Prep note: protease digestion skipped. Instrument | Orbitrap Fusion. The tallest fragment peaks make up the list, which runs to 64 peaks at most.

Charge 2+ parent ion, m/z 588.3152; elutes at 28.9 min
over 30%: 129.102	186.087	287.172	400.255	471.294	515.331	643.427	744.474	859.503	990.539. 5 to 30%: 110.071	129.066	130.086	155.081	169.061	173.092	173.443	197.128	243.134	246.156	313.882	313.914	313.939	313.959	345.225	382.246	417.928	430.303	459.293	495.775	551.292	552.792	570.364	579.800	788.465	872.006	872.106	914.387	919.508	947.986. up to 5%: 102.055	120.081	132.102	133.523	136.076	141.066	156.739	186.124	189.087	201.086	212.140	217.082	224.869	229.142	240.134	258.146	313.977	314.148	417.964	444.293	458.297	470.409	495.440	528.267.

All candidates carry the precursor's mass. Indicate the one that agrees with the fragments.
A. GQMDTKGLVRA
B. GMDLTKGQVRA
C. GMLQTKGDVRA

A; GQMDTKGLVRA.

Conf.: confident
Peak identities: 990.539 [y9] | 744.474 [y7] | 400.255 [TKGL internal] | 859.503 [y8] | 515.331 [y5] | 186.087 [b2] | 643.427 [y6] | 287.172 [TKG internal] | 169.061 [b2-NH3] | 495.775 [y9(2+)] | 345.225 [y3] | 551.292 [y10-NH3(2+)] | 579.800 [precursor-NH3(2+)] | 246.156 [y2] | 186.124 [KG internal] | 217.082 [DT internal] | 189.087 [DT-CO internal]